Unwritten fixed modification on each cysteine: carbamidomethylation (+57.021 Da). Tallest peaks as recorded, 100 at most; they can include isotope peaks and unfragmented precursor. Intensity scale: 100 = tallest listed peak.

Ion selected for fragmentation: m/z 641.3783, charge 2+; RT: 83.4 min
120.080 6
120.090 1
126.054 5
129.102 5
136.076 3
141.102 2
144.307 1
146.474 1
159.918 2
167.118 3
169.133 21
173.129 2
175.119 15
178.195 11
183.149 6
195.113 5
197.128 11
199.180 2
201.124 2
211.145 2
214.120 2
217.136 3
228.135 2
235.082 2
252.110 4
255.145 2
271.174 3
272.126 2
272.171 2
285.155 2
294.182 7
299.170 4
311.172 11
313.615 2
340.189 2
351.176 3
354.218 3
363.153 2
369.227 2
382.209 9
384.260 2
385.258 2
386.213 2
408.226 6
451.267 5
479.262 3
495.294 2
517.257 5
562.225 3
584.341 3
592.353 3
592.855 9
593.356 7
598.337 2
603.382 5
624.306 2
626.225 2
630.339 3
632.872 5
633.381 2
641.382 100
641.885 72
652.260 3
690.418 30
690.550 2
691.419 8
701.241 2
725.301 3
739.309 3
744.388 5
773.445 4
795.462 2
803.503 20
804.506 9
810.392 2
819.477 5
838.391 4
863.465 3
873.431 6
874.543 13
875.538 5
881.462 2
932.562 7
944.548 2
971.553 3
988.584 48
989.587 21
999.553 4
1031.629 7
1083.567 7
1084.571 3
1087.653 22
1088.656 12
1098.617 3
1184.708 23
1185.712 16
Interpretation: PPVNAISTTLLR (confidence 0.99)
Mods: none
Calculated monoisotopic mass: 1280.7452 Da
Mass error: -2.5 ppm
Backbone bonds with an ion: 8 of 11
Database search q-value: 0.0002
Organism: Homo sapiens
Specificity: one end was not made by the enzyme
Order not fixed by the main ion series: T8-L11
Explained peaks: p++ at 641.382, p++ isotope at 641.885, y_9 at 988.584, y_6 at 690.418, y_11 at 1184.708, y_10 at 1087.653, int PV-CO at 169.133, y_9 isotope at 989.587, y_7 at 803.503, y_11 isotope at 1185.712, y_1 at 175.119, y_8 at 874.543, y_10 isotope at 1088.656, int PV at 197.128, int PVN at 311.172, y_7 isotope at 804.506, int PVNA at 382.209, y_11++ at 592.855, y_6 isotope at 691.419, b_3 at 294.182, y_11++ isotope at 593.356, b_4 at 408.226, p-NH3++ at 632.872, y_8 isotope at 875.538, y_5 at 603.382, a_5 at 451.267, b_2 at 195.113, int NAI at 299.170, b_5 at 479.262, y_9-NH3 at 971.553, b_6 at 592.353, y_11-NH3++ at 584.341, b_9-H2O at 863.465, a_2 at 167.118, y_2-NH3 at 271.174, int IS at 201.124, int PVNAI at 495.294, int VNA at 285.155, int IS-CO at 173.129, y_3-NH3 at 384.260, int VN at 214.120

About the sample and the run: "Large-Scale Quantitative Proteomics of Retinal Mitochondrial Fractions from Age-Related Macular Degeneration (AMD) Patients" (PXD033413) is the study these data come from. The sample originates from Homo sapiens. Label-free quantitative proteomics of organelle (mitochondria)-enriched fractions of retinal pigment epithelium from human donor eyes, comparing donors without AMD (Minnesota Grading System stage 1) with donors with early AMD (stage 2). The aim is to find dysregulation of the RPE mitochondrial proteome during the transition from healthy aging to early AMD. Sample details: material: retinal pigment epithelium, organelle-enriched fraction; clinical group: no AMD (Minnesota Grading System stage 1). Protease: trypsin. Spectra from Orbitrap Fusion Lumos.